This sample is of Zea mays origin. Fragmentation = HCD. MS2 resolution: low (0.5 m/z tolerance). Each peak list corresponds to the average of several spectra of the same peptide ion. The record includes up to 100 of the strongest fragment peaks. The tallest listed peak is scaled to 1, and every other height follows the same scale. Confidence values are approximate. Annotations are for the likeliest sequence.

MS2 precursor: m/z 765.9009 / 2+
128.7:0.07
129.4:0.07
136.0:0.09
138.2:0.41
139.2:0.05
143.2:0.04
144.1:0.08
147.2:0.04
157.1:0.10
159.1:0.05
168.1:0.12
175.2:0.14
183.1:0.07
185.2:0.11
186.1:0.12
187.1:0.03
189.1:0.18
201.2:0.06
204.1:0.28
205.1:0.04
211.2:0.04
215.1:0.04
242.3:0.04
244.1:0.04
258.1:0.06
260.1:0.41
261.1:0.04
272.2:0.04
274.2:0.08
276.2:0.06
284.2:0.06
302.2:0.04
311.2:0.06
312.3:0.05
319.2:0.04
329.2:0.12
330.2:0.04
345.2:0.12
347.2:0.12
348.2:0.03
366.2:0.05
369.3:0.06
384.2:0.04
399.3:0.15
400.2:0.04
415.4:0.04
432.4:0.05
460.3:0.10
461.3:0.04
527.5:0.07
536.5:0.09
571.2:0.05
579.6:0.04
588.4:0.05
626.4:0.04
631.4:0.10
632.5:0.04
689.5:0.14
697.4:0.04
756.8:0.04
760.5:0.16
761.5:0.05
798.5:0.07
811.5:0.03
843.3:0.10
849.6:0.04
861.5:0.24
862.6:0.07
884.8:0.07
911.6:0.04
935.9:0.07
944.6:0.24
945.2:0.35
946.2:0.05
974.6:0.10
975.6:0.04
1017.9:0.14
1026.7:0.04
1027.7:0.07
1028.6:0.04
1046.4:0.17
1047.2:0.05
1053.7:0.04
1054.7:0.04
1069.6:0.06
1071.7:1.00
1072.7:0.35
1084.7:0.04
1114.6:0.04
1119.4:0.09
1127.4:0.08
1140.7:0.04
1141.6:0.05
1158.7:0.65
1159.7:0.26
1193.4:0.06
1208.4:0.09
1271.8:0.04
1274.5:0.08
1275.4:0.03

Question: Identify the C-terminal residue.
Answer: It is arginine (R).

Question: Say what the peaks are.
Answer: y1+ = 175.2 | y2+ = 274.2 | y5+ = 588.4 | y6+ = 689.5 | y7+ = 760.5 | y8+ = 861.5 | y9+ = 974.6 | y10+ = 1071.7 | y10++ = 536.5 | y11+ = 1158.7 | y12+ = 1271.8 | b2+ = 189.1 | b3+ = 260.1 | y1-H2O+ = 157.1 | y11-H2O+ = 1140.7 | y11-NH3+ = 1141.6 | b3-H2O+ = 242.3 | a4+ = 345.2 | a5+ = 432.4 | y4+ or b5+ = 460.3 | y7+ M+1 = 761.5 | y8+ M+1 = 862.6 | y9+ M+1 = 975.6 | y10+ M+1 = 1072.7 | y11+ M+1 = 1159.7

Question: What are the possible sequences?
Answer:
* MGAISPLTATQGEVR (prob. 0.99)

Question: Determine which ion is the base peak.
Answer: The peak at m/z 1071.7 comes from y10+, that is, the last 10 residues (PLTATQGEVR), charge 1+.

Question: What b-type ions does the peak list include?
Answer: b2 and b3.

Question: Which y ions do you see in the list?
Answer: y1, y2, y5, y6, y7, y8, y9, y10, y11 and y12.